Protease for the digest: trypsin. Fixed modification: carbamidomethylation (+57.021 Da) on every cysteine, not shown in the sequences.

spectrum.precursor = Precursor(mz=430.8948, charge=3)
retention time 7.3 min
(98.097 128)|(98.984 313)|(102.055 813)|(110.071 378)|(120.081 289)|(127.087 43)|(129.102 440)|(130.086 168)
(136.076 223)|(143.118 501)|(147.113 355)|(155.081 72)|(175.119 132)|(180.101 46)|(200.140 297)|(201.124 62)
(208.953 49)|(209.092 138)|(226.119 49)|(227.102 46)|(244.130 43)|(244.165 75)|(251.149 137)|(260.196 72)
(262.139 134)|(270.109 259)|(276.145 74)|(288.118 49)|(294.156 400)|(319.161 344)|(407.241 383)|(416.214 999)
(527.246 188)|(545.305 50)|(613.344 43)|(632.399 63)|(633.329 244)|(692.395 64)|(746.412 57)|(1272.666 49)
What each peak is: {"147.113": "y1 +K", "262.139": "y2 +D", "319.161": "y3 +G", "416.214": "y4 +P", "294.156": "b3 +GVH", "407.241": "b4 +L", "633.329": "b6 +PE", "746.412": "b7 +L", "130.086": "y1-NH3", "244.130": "y2-H2O", "527.246": "y5-H2O", "276.145": "b3-H2O", "129.102": "a2", "127.087": "internal PG-CO", "155.081": "internal PG", "209.092": "internal PE-H2O", "227.102": "internal PE", "251.149": "internal HL", "270.109": "internal PGD", "102.055": "E immonium", "110.071": "H immonium"}
Best match: GVHLPELEPGDK 99%
PTMs: none; Explained intensity: 69%; Backbone bonds with an ion: 8 of 11; Order not fixed by the main ion series: G1-H3, P5-E6